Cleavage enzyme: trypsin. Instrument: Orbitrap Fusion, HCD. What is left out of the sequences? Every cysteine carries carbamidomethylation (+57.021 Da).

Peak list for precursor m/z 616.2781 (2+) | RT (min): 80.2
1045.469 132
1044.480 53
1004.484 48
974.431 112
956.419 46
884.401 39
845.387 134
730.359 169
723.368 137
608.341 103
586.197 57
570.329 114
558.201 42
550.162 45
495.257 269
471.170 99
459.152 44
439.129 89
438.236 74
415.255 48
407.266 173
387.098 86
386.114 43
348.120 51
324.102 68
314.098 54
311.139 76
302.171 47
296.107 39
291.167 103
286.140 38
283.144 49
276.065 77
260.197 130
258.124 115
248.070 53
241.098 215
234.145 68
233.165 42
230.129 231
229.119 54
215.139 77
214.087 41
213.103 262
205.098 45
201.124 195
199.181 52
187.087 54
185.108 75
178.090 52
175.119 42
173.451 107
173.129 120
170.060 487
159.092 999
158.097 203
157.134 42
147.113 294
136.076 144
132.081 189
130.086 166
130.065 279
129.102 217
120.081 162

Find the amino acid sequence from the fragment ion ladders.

For precursor m/z 616.2781 and charge 2+: neutral mass 1230.542 Da.

Take water plus a proton (19.018) as the start and read the y series from the C-terminus:
y1 147.113: +128.095 = K
y2 260.197: +113.084 = L/I
y3 407.266: +147.069 = F
y4 570.329: +163.063 = Y
y5 730.359: +160.030 = C(+57.02)
y6 845.387: +115.028 = tentatively D
y7 974.431: +129.044 = E
y8 1045.469: +71.038 = A
Last y -> MH+ (whole peptide): 186.08 = W

Combined: WAE(115.028 Da)CYFLK. These steps give only the mass of each gap. Mass does not tell L from I, so L stands for either.

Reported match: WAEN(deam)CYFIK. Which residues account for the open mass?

115.028 Da is N(deam), whose residues add up to 115.027.
Its calculated mass is 1230.538 Da, and the precursor gives 1230.542.

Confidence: 0.99
Identified fragments: 120.08: immonium F; 129.10: y1-H2O; 130.09: y1-NH3; 136.08: immonium Y; 147.11: y1; 159.09: immonium W; 230.13: a2; 258.12: b2; 260.20: y2; 407.27: y3; 439.13: N(deam)CY internal; 471.17: CYF internal; 570.33: y4; 586.20: N(deam)CYF internal; 730.36: y5; 845.39: y6; 956.42: y7-H2O; 974.43: y7; 1045.47: y8